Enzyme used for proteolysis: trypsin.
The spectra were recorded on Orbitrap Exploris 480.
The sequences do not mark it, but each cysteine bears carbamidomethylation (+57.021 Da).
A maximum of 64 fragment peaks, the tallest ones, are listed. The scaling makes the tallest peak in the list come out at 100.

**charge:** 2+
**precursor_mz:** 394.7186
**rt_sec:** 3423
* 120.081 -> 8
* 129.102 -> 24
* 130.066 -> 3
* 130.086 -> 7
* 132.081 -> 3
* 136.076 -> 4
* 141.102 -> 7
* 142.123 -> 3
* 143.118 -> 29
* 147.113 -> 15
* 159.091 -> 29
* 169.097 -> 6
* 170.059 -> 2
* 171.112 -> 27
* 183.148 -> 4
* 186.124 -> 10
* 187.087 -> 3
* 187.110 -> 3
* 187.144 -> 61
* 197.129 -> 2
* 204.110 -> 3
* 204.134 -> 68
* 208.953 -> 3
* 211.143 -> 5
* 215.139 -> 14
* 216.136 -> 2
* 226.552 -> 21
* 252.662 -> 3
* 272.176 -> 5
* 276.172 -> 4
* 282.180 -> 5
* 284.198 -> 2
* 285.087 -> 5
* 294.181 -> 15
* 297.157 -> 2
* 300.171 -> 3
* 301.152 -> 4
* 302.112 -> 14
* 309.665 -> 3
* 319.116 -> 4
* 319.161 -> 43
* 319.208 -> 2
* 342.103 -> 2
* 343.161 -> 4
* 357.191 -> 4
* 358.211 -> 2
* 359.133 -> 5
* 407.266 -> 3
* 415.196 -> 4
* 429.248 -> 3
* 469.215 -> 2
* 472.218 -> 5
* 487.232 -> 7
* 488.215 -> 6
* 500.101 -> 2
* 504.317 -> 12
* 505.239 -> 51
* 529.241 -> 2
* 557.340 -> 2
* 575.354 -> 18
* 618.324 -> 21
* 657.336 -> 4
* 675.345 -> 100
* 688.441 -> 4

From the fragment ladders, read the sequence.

At charge 2+, a precursor m/z of 394.7186 gives a neutral mass of 787.423 Da.

Beginning at water plus a proton (19.018), read the y ions from the C-terminus:
y1 147.113: +128.095 = K
y2 204.134: +57.021 = G
y3 319.161: +115.027 = D
y4 505.239: +186.078 = W
y5 618.324: +113.085 = L/I
y6 675.345: +57.021 = G
Last y ion to MH+: 113.08 = L/I

The b ions, taken from the N-terminus, build up from a proton (1.007):
b2 171.112: +170.105 = maybe A + V, or G + L/I; order not shown
b3 284.198: +113.086 = L/I

The spectrum matches LGLWDGK, whose calculated mass is 787.423 Da. Caveat: nothing in these steps tells L from I.

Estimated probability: 99%
Labelled peaks: 129.102 is y1-H2O, 130.086 is y1-NH3, 143.118 is a2, 147.113 is y1, 159.091 is immonium W, 171.112 is b2, 186.124 is y2-H2O, 187.110 is y2-NH3, 204.134 is y2, 272.176 is internal LW-CO, 284.198 is b3, 300.171 is internal LW, 301.152 is y3-H2O, 302.112 is internal WD, 309.665 is y5++, 319.161 is y3, 357.191 is internal GLW, 359.133 is internal WDG, 415.196 is internal LWD, 472.218 is internal GLWD, 487.232 is y4-H2O, 488.215 is y4-NH3, 505.239 is y4, 618.324 is y5, 657.336 is y6-H2O, 675.345 is y6